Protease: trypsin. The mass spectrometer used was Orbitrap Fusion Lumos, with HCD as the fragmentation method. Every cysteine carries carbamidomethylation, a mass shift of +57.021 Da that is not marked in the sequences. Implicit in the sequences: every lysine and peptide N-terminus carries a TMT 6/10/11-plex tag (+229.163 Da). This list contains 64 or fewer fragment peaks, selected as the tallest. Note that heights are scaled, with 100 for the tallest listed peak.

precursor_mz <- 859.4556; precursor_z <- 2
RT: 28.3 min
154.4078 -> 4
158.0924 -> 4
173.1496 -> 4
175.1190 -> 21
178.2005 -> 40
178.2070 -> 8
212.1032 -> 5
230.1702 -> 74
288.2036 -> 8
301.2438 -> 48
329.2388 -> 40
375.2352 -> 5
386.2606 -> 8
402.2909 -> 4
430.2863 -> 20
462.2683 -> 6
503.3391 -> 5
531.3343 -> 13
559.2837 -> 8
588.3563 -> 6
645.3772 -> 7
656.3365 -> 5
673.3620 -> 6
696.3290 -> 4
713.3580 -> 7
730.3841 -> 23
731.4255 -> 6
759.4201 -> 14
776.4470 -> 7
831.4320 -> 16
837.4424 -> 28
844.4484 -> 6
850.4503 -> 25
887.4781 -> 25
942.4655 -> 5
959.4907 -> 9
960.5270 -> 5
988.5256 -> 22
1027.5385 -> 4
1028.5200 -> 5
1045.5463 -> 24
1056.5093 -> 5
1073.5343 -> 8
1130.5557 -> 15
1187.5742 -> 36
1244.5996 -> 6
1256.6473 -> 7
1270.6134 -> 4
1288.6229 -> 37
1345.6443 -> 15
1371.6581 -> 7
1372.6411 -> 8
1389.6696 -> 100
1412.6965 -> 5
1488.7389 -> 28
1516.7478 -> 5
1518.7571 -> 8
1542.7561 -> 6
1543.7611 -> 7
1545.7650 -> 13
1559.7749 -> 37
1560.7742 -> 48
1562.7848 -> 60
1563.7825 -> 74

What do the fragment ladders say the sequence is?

Precursor: m/z 859.4556; charge: 2+; neutral mass: 1716.897 Da.

y series, read from the C-terminus, beginning at water plus a proton (19.018):
y1 175.1190: +156.1012 = R
y2 288.2036: +113.0846 = L/I
y3 375.2352: +87.0316 = S
y4 462.2683: +87.0331 = S
y6 673.3620: +211.0937 = a gap that may be N + P (this step gives no order)
y7 730.3841: +57.0221 = G
y8 831.4320: +101.0479 = T
y9 959.4907: +128.0587 = Q
y10 1073.5343: +114.0436 = N
y11 1130.5557: +57.0214 = G
y12 1187.5742: +57.0185 = G
y13 1288.6229: +101.0487 = T
y14 1389.6696: +101.0467 = T
Intact peptide (MH+) less the final y ion: 328.23 = V with the terminal +229.16

Start at 1.007 (a proton) and follow the b series from the N-terminus:
b1 329.2388: +328.2315 = V with the terminal +229.16
b2 430.2863: +101.0475 = T
b3 531.3343: +101.0480 = T
b4 588.3563: +57.0220 = G
b5 645.3772: +57.0209 = G
b6 759.4201: +114.0429 = N
b7 887.4781: +128.0580 = Q
b8 988.5256: +101.0475 = T
b9 1045.5463: +57.0207 = G
b11 1256.6473: +211.1010 = a gap that may be N + P (this step gives no order)

Partial sequence: VTTGGNQTG(211.1010 Da)SSLR. Any L could be I.

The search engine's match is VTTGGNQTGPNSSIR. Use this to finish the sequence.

- PN: calculated 211.096, observed 211.1010
Its calculated mass is 1716.896 Da, and the precursor gives 1716.897.

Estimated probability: 99%
Peak assignments: 175.1190 is y1 | 288.2036 is y2 | 375.2352 is y3 | 462.2683 is y4 | 673.3620 is y6 | 730.3841 is y7 | 831.4320 is y8 | 959.4907 is y9 | 1073.5343 is y10 | 1130.5557 is y11 | 1187.5742 is y12 | 1288.6229 is y13 | 1389.6696 is y14 | 329.2388 is b1 | 430.2863 is b2 | 531.3343 is b3 | 588.3563 is b4 | 645.3772 is b5 | 759.4201 is b6 | 887.4781 is b7 | 988.5256 is b8 | 1045.5463 is b9 | 1256.6473 is b11 | 158.0924 is y1-17 | 559.2837 is y5-17 | 656.3365 is y6-17 | 713.3580 is y7-17 | 942.4655 is y9-17 | 1056.5093 is y10-17 | 1270.6134 is y13-18 | 1371.6581 is y14-18 | 1372.6411 is y14-17 | 1027.5385 is b9-18 | 1028.5200 is b9-17 | 1412.6965 is b13-18 | 301.2438 is a1 | 402.2909 is a2 | 503.3391 is a3 | 731.4255 is a6 | 960.5270 is a8 | 850.4503 is precursor-18^2 | 212.1032 is int PN | 230.1702 is whole tag